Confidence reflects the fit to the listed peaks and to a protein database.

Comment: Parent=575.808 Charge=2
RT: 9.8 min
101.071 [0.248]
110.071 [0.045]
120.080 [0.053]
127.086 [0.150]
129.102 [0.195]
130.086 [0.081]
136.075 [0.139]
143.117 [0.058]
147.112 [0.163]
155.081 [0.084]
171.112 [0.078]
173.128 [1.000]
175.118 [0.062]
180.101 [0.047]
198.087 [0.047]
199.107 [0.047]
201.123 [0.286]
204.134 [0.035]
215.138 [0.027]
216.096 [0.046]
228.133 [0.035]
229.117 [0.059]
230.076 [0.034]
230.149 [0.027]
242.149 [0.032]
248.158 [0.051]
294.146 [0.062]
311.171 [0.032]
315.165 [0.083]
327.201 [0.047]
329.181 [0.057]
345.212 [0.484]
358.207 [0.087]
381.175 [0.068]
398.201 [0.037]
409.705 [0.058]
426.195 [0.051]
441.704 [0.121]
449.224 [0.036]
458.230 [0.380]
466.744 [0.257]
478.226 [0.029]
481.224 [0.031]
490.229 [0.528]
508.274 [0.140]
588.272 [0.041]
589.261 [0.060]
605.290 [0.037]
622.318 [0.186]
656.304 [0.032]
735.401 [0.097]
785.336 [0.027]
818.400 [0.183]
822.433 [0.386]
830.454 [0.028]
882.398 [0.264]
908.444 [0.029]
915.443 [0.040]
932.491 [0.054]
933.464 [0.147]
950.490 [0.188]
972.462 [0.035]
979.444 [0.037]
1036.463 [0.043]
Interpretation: SLQSINYPTK
ID confidence: very high
Close rivals: -
Mods: none; Share of listed intensity explained: 61%; Taxon: Dictyostelium discoideum; Stretches of unproven order: S1-L2
Explained peaks: imm Q 101.071, y1-H2O 129.102, y1-NH3 130.086, imm Y 136.075, y1 147.112, internal PT-CO 171.112, a2 173.128, internal QS-H2O 198.087, internal PT 199.107, b2 201.123, internal QS 216.096, internal IN 228.133, y2-H2O 230.149, internal LQ 242.149, y2 248.158, b3-H2O 311.171, internal SIN 315.165, y3-H2O 327.201, b3 329.181, y3 345.212, b4-H2O 398.201, y8-H2O++ 466.744, internal SINY 478.226, y4 508.274, y5-NH3 605.290, y5 622.318, y6 735.401, y7 822.433, y8-NH3 933.464, y8 950.490

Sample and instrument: Species in the dataset: Dictyostelium discoideum and Salmonella enterica subsp. enterica serovar Typhimurium str. 14028S. Recorded for this sample: fraction: gel slice 3. The enzyme used for digestion was trypsin. How were the spectra acquired? On Q Exactive, using HCD.